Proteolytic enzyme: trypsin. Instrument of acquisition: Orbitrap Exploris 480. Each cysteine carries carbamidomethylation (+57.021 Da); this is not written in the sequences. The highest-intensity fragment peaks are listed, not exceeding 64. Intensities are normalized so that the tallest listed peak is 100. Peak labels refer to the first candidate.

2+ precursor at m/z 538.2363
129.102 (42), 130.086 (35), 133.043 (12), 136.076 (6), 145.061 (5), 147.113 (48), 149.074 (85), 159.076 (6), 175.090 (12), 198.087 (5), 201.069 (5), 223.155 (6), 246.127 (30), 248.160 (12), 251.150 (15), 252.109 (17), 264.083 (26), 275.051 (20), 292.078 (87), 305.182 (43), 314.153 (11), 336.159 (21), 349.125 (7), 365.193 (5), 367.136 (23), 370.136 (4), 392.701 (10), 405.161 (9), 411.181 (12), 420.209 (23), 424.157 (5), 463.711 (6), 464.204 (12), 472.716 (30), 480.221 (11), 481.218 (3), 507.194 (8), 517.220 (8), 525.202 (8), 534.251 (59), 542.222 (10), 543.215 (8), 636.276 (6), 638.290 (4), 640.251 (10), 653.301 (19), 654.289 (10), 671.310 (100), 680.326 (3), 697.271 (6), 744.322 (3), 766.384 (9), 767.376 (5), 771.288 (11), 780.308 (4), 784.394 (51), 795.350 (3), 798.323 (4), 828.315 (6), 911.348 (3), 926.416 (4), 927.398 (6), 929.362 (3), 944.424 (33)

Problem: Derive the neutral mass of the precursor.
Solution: With 1.00728 as the proton mass, (m/z − 1.00728) × 2 = 1074.458 Da.

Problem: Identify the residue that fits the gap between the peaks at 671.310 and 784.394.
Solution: The gap is 113.084, which matches leucine or isoleucine (L/I), residue mass 113.084.

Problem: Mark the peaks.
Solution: y1 147.11, y2 248.16, y3 305.18, y4 420.21, y5 534.25, y6 671.31, y6++ 336.16, y7 784.39, y7++ 392.70, y8 944.42, y8++ 472.72, b2 292.08, b3 405.16, b4 542.22, b6 771.29, b7 828.32, b8 929.36, y1-H2O 129.10, y1-NH3 130.09, y5-NH3 517.22, y6-H2O 653.30, y6-NH3 654.29, y7-H2O 766.38, y8-H2O 926.42, y8-NH3 927.40, y8-H2O++ 463.71, y8-NH3++ 464.20, b8-H2O 911.35, a2 264.08, internal-GT 159.08, internal-IH-CO 223.16, internal-IH 251.15, internal-HN 252.11, internal-IHN 365.19, internal-HND 367.14, internal-CIH 411.18, internal-HNDG 424.16, internal-IHND 480.22, immonium C(cam) 133.04

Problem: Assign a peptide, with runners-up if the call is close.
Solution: MCIHNDGTK, very strong

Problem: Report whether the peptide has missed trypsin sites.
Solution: Missed cleavages: none.

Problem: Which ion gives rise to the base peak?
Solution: At m/z 671.310 the ion is y6, which denotes the last 6 residues (HNDGTK), charge 1+.

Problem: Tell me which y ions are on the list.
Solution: y1, y2, y3, y4, y5, y6, y7 and y8.

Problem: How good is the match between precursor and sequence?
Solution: m/z calculated: 538.2366. Resulting error: -0.6 ppm.